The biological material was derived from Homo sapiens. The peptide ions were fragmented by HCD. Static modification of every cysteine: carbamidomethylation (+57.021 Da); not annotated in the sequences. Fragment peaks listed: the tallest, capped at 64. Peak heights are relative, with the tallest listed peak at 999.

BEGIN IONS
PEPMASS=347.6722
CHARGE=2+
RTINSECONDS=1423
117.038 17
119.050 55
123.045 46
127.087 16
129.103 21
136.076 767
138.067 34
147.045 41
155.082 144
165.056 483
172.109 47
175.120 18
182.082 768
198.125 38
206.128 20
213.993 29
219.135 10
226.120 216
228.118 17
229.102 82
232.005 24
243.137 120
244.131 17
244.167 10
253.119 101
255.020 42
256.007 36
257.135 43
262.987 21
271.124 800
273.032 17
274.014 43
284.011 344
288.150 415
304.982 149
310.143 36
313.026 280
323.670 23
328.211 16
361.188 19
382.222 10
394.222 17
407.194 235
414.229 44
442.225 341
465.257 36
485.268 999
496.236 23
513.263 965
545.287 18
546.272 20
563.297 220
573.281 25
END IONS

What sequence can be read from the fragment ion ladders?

Precursor at m/z 347.6722 and 2+, hence neutral mass 693.330 Da.

In the y series, reading runs from the C-terminus and begins at water plus a proton (19.018):
y1 182.082: +163.064 = Y
y2 253.119: +71.037 = A
y3 310.143: +57.024 = G
y4 407.194: +97.051 = P
y5 563.297: +156.103 = R
Mass difference, last y ion to MH+: 131.04 = M

For the b series, read from the N-terminus and start from a proton (1.007):
b2 288.150: +287.143 = tentatively M + R, or T + W, order unknown
b4 442.225: +154.075 = tentatively G + P, order unknown
b5 513.263: +71.038 = A
The last b ion falls 163.06 short of MH+ minus water, which corresponds to Y

Peptide: MRPGAY | calculated mass: 693.327 Da.

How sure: 98%
Fragment matches: int PG-CO at 127.087, Y immonium at 136.076, int PG at 155.082, y1 at 182.082, int PGA at 226.120, y2 at 253.119, b5++ at 257.135, b2-NH3 at 271.124, b2 at 288.150, y3 at 310.143, int RPGA at 382.222, y4 at 407.194, a4 at 414.229, b4 at 442.225, a5 at 485.268, b5-NH3 at 496.236, b5 at 513.263, y5-NH3 at 546.272, y5 at 563.297